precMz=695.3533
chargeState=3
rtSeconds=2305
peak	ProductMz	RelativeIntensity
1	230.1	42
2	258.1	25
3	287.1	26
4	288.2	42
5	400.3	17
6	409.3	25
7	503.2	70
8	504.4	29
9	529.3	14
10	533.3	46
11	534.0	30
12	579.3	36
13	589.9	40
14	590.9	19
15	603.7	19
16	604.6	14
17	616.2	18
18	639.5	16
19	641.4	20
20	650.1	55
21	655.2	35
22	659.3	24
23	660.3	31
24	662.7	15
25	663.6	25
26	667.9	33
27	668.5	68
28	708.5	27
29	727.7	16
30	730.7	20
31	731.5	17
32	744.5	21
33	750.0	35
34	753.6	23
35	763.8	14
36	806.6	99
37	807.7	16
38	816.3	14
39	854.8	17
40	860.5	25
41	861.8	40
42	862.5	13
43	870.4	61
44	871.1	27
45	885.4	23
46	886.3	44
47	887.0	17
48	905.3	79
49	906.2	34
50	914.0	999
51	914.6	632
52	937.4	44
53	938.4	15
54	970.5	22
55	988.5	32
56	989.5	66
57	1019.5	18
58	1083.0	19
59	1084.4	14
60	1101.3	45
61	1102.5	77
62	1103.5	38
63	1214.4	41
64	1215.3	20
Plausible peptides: {"[Carbamidomethyl]-SLSQNYGVLKNDEGIAYR": 0.85}
PTMs: carbamidomethylation on the N-terminus
Molecular formula: C90H142N26O31
Bonds covered: 10 of 17
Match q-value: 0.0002
From protein: Peroxiredoxin-2 (Prdx2, Q61171)
Protein positions: 110-127
Taxon: Mus musculus
Measured neutral mass: 2083.038 Da
Residues whose order the peaks leave open: N5-Y6, G7-V8, N11-E13, G14-I15, A16-R18
Peak annotations: 914.0: y16²⁺ | 806.6: y14²⁺ | 870.4: y15²⁺ | 533.3: y9²⁺ | 937.4: y8 | 230.1: a2 | 589.9: y10²⁺ | 579.3: y5 | 667.9: y12²⁺ | 409.3: y3 | 258.1: b2 | 970.5: y17²⁺ | 938.4: y8+i

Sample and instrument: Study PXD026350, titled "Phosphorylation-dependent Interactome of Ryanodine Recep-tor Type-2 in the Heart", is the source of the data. Taxonomy: Mus musculus. The study maps proteins that bind the cardiac ryanodine receptor RyR2 in mouse ventricles and asks how phosphorylation at serine 2814 changes these interactions. Wild-type ventricular lysates were pulled down with anti-RyR2 antibody, IgG isotype control or beads only. Parallel anti-RyR2 pull-downs were done from wild-type, S2814A (non-phosphorylatable) and S2814D (phosphomimetic) knock-in mice. Sample details: material: heart ventricle lysate. Protease for the digest: trypsin. The spectra come from LTQ Orbitrap Discovery, and fragmentation was by CID. Expect fragment mass errors of up to 0.5 m/z.